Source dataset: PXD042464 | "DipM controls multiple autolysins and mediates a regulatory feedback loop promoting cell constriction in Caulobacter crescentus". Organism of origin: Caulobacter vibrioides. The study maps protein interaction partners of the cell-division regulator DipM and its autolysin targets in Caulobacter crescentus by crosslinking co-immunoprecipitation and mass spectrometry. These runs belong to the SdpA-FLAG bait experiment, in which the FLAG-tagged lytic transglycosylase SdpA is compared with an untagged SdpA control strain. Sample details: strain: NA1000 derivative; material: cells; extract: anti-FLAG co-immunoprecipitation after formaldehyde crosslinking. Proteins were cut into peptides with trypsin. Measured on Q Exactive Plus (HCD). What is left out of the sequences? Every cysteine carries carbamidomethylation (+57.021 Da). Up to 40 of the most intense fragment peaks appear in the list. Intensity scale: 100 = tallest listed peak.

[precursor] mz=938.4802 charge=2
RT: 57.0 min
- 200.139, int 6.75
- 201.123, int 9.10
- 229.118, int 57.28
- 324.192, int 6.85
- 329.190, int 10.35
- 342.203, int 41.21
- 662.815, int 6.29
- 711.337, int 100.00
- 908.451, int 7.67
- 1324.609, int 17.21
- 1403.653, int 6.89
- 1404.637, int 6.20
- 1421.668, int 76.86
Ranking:
  EVILPPGFDYSVTEGPR (prob. 90%)
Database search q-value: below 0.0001
Protein match: Membrane-bound lytic murein transglycosylase B (CCNA_03431, A0A0H3CBK3)
Position in protein: 266-282
Protein's organism: Caulobacter vibrioides
Order not shown by the fragments: E1-V2, P6-D9, Y10-E14, G15-R17
Interpreted peaks:
- a2, 201.12
- b2, 229.12
- b3-18, 324.19
- y3, 329.19
- b3, 342.20
- y12^2+, 662.82
- y13^2+, 711.34
- y8, 908.45
- y12, 1324.61
- y13-18, 1403.65
- y13-17, 1404.64
- y13, 1421.67